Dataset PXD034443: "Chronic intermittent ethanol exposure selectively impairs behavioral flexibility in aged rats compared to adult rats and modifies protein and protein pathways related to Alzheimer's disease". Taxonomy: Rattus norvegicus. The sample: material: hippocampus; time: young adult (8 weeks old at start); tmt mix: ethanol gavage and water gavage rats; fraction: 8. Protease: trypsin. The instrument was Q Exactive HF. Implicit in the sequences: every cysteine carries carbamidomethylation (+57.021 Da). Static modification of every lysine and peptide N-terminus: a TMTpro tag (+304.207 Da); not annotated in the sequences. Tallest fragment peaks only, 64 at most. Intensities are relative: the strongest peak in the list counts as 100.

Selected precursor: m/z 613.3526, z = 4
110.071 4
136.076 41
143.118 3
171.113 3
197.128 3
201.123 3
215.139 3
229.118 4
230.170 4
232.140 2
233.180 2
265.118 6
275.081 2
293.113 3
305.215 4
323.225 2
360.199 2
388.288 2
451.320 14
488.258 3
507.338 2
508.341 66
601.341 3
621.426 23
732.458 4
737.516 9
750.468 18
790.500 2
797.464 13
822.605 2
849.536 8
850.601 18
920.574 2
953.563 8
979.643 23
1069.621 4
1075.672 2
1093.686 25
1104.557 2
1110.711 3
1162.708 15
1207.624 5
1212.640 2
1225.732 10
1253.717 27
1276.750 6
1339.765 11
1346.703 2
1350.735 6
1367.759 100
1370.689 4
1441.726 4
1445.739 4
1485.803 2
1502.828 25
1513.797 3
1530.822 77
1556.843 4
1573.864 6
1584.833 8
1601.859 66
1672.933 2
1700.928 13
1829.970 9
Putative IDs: {"KLENCNYAVELGK": "low", "KIENCNYAVELGK": "low"}
Precursor neutral mass: 2449.381 Da
Labelled peaks, assuming the first:
b6+	1367.759
b7+	1530.822
b8+	1601.859
y2+	508.341
Y immonium	136.076
b5+	1253.717
a7+	1502.828
b4+	1093.686
b3+	979.643
y3+	621.426
b2+	850.601
y4+	750.468
y1+	451.320
b9+	1700.928
a6+	1339.765
b1+	737.516
b10+	1829.970
y5+	849.536
b8-NH3+	1584.833
b6-NH3+	1350.735
a8+	1573.864
int(VE)	229.118
tag ion	305.215
y4-H2O+	732.458
int(AV-CO)	143.118
b7-NH3+	1513.797
int(VE-CO)	201.123
int(AV)	171.113
a2+	822.605
b4-H2O+	1075.672
int(NC)	275.081
a9+	1672.933
y6+	920.574